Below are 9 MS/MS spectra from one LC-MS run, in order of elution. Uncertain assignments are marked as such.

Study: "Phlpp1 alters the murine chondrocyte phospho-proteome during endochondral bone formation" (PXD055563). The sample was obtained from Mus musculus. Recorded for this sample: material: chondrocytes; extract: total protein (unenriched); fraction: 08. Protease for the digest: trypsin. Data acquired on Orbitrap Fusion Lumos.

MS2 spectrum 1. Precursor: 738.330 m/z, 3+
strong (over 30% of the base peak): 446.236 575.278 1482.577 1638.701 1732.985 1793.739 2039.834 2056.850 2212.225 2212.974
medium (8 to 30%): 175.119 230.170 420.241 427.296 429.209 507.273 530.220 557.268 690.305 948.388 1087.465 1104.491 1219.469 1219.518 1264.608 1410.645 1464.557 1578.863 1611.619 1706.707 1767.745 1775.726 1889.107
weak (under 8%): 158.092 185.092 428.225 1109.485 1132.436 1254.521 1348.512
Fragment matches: 158.092 y1-NH3 | 175.119 y1 | 185.092 SP internal | 420.241 b1 | 428.225 y4-H2O | 429.209 y4-NH3 | 446.236 y4 | 507.273 b2 | 530.220 EDRE internal | 557.268 y5-H2O | 575.278 y5 | 690.305 y6 | 948.388 y8 | 1087.465 y9-NH3 | 1104.491 y9 | 1109.485 b8 | 1219.518 y10 | 1638.701 b12 | 1706.707 y15 | 1767.745 b13 | 1775.726 y16-H2O | 1793.739 y16 | 2212.974 parent
First choice: (tmtpro)-DSPSSSEDREEDEPSSR (prob. 0.99)
Mods: a TMTpro tag on the N-terminus; Order not fixed by the main ion series: P3-E7, P14-S16

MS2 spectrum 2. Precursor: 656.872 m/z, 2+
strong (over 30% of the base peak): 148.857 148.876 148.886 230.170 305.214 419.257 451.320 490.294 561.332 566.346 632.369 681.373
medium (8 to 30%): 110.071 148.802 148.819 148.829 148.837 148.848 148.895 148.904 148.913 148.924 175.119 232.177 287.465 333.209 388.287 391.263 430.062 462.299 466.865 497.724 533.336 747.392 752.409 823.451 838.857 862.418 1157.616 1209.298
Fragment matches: 305.214 intact tag | 391.263 a1 | 419.257 b1 | 451.320 y1 | 462.299 a2 | 490.294 b2 | 533.336 a3 | 561.332 b3 | 566.346 y2 | 632.369 b4 | 681.373 y3 | 747.392 b5 | 752.409 y4 | 823.451 y5 | 862.418 b6
First choice: (tmtpro)-NAAAN(deam)DK(tmtpro) (prob. 0.99)
Mods: a TMTpro tag on the N-terminus, deamidation on N5 and a TMTpro tag on K7; Order not fixed by the main ion series: none

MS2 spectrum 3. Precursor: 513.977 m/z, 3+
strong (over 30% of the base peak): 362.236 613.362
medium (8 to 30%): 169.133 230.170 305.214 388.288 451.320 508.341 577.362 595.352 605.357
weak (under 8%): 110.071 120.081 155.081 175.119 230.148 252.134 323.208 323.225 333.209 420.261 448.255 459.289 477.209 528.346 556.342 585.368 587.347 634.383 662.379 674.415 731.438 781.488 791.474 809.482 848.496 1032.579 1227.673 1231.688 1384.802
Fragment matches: 155.081 PG internal | 252.134 PPG internal | 305.214 intact tag | 362.236 b1 | 448.255 PPGPV internal | 451.320 y1 | 459.289 b2 | 508.341 y2 | 528.346 a3 | 556.342 b3 | 577.362 y3 | 585.368 a4 | 595.352 b4-H2O | 613.362 b4 | 674.415 y4 | 731.438 y5 | 781.488 a6 | 791.474 b6-H2O | 809.482 b6 | 848.496 b7-H2O | 1032.579 b9
First choice: (tmtpro)-GPPGPVGPS(-h2o)GK(tmtpro) (prob. 0.90)
Mods: a TMTpro tag on the N-terminus, dehydration on S9 and a TMTpro tag on K11; Order not fixed by the main ion series: P5-V6

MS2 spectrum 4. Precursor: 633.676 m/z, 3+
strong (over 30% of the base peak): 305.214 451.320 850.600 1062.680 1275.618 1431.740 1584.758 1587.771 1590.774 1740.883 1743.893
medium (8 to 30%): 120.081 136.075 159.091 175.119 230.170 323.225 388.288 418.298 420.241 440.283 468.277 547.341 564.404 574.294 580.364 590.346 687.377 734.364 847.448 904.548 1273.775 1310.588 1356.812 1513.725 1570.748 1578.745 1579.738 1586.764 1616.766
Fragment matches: 305.214 intact tag | 451.320 y1 | 580.364 y2
First choice: (tmtpro)-EQRSRGDGEEK(tmtpro) (prob. 0.30) / something unlisted (prob. 0.70)

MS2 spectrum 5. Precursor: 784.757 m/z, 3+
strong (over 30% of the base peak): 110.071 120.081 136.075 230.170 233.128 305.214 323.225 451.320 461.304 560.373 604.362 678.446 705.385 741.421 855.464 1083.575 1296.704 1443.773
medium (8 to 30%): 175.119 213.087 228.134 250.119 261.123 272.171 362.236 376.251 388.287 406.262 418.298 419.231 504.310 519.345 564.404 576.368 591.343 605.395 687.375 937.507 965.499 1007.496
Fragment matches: 136.075 immonium Y | 305.214 intact tag | 376.251 b1 | 451.320 y1 | 504.310 b2 | 564.404 y2 | 591.343 b3 | 678.446 y3 | 687.375 b4-H2O | 705.385 b4 | 937.507 a6 | 965.499 b6
First choice: (tmtpro)-AQSNPYYN(deam)GPYLNLK(tmtpro) as its M+1 isotope (prob. 0.90)
Mods: a TMTpro tag on the N-terminus, deamidation on N8 and a TMTpro tag on K15; Order not fixed by the main ion series: P5-Y6, Y7-L12

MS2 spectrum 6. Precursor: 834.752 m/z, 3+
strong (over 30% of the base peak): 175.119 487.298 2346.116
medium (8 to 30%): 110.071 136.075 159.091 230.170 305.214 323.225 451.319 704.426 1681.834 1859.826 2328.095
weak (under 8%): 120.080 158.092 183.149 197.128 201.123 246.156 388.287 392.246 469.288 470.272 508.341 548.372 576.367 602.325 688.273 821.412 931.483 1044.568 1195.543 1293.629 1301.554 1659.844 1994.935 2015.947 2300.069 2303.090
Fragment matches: 158.092 y1-NH3 | 159.091 immonium W | 175.119 y1 | 246.156 y2 | 305.214 intact tag | 469.288 y4-H2O | 470.272 y4-NH3 | 487.298 y4 | 602.325 y5 | 821.412 b4 | 931.483 y8 | 1044.568 y9 | 1681.834 y15 | 1994.935 y18-NH3 | 2015.947 b15
First choice: (tmtpro)-WNTDNTLGTEITVEDQLAR and a sodium ion in place of a proton (+21.982 Da), position not fixed by the fragments (prob. 0.40) / something unlisted (prob. 0.60)

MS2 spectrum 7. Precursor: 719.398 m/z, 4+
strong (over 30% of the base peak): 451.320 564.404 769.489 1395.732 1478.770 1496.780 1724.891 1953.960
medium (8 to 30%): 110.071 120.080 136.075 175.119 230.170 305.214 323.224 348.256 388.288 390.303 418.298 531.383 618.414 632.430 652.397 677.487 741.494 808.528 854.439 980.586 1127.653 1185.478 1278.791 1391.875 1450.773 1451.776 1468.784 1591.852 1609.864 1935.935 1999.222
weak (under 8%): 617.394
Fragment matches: 110.071 immonium H | 120.080 immonium F | 305.214 intact tag | 390.303 a1 | 418.298 b1 | 451.320 y1 | 531.383 b2 | 564.404 y2 | 632.430 b3 | 677.487 y3 | 741.494 a4 | 769.489 b4 | 808.528 y4 | 854.439 b13-NH3++ | 980.586 b6 | 1127.653 b7 | 1395.732 b10 | 1468.784 a11 | 1478.770 b11-H2O | 1496.780 b11 | 1591.852 b12-H2O | 1609.864 b12 | 1724.891 b13 | 1935.935 b15-H2O | 1953.960 b15
First choice: (tmtpro)-IITHPNFNGN(-nh3)TLDNDIMLIK(tmtpro) (prob. 0.35) / (tmtpro)-IITHPNFN(-nh3)GNTLDNDIMLIK(tmtpro) (prob. 0.35) / something unlisted (prob. 0.30)
These differ only in where the modification sits.

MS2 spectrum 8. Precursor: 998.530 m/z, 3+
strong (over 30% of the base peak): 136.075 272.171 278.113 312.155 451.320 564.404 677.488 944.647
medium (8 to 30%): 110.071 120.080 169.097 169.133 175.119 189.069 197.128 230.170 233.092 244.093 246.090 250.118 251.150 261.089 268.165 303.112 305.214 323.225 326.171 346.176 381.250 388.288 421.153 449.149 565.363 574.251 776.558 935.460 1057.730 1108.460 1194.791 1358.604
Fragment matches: 110.071 immonium H | 120.080 immonium F | 136.075 immonium Y | 169.097 PA internal | 169.133 PV-CO internal | 189.069 MG internal | 197.128 PV internal | 244.093 DQ internal | 246.090 NM internal | 250.118 a2 | 251.150 LH internal | 261.089 b2-NH3 | 268.165 GLP internal | 278.113 b2 | 303.112 NMG internal | 305.214 intact tag | 312.155 PVD internal | 381.250 LPAV internal | 449.149 b4-NH3 | 451.320 y1 | 564.404 y2 | 574.251 PVDFD internal | 677.488 y3 | 776.558 y4 | 944.647 y6 | 1057.730 y7 | 1194.791 y8
First choice: YNMGLPVDFDQYNELHLPAVILK(tmtpro) (prob. 0.90)
Mods: a TMTpro tag on K23; Order not fixed by the main ion series: Y1-N2, M3-L15, P18-A19

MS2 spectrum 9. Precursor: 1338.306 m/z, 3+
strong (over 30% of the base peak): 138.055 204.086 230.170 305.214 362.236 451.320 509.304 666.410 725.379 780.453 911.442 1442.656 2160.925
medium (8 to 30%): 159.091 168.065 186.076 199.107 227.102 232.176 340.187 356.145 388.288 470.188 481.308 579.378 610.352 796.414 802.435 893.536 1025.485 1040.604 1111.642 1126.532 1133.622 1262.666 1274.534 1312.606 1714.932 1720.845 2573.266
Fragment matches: 159.091 immonium W | 199.107 EP-CO internal | 227.102 EP internal | 305.214 intact tag | 340.187 PEL internal | 356.145 EPE internal | 362.236 b1 | 451.320 y1 | 470.188 PEEN internal | 481.308 a2 | 509.304 b2 | 579.378 y2 | 610.352 b3 | 666.410 y3 | 725.379 b4 | 780.453 y4 | 796.414 b5 | 893.536 y5 | 911.442 b6 | 1025.485 b7 | 1040.604 y6 | 1111.642 y7 | 1126.532 b8 | 1262.666 y8 | 1312.606 b9 | 1714.932 y12
First choice: (tmtpro)-GFTDADNTWEPEENLDC(cam)PELIEAFLNSQK(tmtpro) plus a sodium ion in place of a proton (+21.982 Da), site not determined (prob. 0.90)